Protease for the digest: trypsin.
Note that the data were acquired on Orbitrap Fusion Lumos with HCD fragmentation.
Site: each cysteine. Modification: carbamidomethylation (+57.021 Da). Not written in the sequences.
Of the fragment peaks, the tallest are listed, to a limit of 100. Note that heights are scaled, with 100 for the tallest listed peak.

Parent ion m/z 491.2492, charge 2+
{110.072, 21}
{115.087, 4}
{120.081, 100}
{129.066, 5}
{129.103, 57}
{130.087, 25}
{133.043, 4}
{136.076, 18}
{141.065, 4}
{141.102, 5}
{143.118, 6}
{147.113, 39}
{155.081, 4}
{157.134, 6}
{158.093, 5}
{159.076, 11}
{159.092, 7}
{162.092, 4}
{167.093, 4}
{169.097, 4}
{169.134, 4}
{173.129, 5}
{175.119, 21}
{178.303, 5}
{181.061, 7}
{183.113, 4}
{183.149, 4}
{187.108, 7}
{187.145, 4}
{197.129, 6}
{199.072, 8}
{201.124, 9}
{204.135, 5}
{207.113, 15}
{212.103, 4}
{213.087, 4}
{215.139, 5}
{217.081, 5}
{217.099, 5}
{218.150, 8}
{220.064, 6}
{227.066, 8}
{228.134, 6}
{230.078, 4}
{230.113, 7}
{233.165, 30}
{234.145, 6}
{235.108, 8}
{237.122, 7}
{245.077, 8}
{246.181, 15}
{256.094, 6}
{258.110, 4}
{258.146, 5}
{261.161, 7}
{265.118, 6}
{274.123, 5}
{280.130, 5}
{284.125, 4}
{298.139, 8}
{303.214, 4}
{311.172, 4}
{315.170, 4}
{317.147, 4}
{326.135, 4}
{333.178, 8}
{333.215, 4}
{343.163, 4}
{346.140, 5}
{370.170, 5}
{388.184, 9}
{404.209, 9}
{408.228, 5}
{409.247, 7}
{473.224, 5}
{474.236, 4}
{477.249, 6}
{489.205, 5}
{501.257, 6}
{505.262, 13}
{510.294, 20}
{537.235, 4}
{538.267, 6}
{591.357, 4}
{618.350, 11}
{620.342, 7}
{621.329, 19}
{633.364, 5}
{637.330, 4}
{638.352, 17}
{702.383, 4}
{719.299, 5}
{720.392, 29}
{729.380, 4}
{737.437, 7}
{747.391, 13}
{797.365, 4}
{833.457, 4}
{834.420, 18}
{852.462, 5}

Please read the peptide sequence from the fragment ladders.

Precursor m/z 491.2492, charge 2+, neutral mass 980.484 Da.

The y-ion series, read from the C-terminus, with a start of 19.018 (water plus a proton):
y1 147.113: +128.095 = K
y2 246.181: +99.068 = V
y3 409.247: +163.066 = Y
y4 510.294: +101.047 = T
y5 638.352: +128.058 = Q
What is left from the last y ion to MH+: 343.14 = a gap of unknown composition

Putting the steps together: [gap 343.14]QTYVK. This is not a full sequence.

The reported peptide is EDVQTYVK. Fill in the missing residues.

Gap 343.14 -> EDV (343.138)
The whole peptide comes to 980.481 Da, against 980.484 measured.

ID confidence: very strong, 99%
Fragment assignments: 129.10 y1-H2O, 130.09 y1-NH3, 136.08 imm(Y), 147.11 y1, 217.08 a2, 227.07 b2-H2O, 245.08 b2, 246.18 y2, 326.14 b3-H2O, 343.16 internal-DVQ, 409.25 y3, 510.29 y4, 620.34 y5-H2O, 621.33 y5-NH3, 638.35 y5, 720.39 y6-NH3